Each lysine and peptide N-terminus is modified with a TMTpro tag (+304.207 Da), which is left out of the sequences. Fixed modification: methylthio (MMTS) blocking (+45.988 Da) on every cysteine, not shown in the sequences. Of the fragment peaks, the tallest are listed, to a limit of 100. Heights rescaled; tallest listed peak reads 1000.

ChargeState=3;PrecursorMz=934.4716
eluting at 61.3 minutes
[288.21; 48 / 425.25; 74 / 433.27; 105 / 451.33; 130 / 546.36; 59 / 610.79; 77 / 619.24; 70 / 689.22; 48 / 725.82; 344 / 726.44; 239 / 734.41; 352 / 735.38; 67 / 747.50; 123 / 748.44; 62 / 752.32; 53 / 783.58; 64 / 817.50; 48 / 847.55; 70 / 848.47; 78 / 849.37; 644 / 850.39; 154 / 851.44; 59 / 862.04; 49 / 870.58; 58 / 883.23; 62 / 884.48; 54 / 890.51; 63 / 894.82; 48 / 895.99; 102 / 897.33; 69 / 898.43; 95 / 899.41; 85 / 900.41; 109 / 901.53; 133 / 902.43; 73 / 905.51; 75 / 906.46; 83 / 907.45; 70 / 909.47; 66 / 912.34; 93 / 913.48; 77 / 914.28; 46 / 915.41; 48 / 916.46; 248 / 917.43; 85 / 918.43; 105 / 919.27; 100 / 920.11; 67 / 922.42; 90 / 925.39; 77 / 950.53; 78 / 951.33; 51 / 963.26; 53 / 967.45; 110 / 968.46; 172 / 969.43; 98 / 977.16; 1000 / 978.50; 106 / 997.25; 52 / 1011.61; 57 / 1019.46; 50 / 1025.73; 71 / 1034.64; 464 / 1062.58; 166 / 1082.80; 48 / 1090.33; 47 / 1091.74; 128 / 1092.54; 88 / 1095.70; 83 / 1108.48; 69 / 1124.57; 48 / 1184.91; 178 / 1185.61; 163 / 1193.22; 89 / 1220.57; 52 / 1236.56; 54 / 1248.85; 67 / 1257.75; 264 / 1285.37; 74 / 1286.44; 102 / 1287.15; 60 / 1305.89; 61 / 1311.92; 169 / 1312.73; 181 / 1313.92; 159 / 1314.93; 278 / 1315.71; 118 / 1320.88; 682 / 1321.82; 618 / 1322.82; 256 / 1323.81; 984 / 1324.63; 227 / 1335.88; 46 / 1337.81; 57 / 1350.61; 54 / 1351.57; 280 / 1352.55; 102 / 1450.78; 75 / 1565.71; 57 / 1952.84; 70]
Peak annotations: 288.21 [y2] | 978.50 [y5] | 1091.74 [y6] | 546.36 [y6(2+)] | 1220.57 [y7] | 1450.78 [y9] | 725.82 [y9(2+)] | 1565.71 [y10] | 783.58 [y10(2+)] | 883.23 [y12(2+)] | 1034.64 [y15(2+)] | 433.27 [b1] | 619.24 [b3] | 734.41 [b4] | 1108.48 [b8] | 1236.56 [b9] | 1351.57 [b10] | 912.34 [b14(2+)] | 1952.84 [b15] | 1193.22 [b16(2+)] | 1257.75 [b17(2+)] | 918.43 [b6-H2O] | 1019.46 [b7-H2O] | 849.37 [b5 or y4] | 977.16 [y14(2+) or b15(2+)] | 735.38 [b4 iso1] | 1352.55 [b10 iso1]
Candidate: QGEDN[Deamidated]STAQDTEELEKEIR (0.60) or QGEDNSTAQ[Deamidated]DTEELEKEIR (0.20)
The site of the modification is ambiguous.
Observed mass: 2800.393 Da

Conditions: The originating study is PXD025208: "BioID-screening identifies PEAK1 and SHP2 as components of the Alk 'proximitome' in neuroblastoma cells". The sample under study is from Homo sapiens. Sample details: strain: neuroblastoma cell line expressing inducible ALK-BirA*; material: cells; extract: streptavidin pull-down of biotinylated proteins. Proteins were subjected to digestion with trypsin. Instrument used: Orbitrap Fusion Lumos. Fragmentation used: CID. Low-resolution MS/MS; allow 0.5 m/z on fragment masses.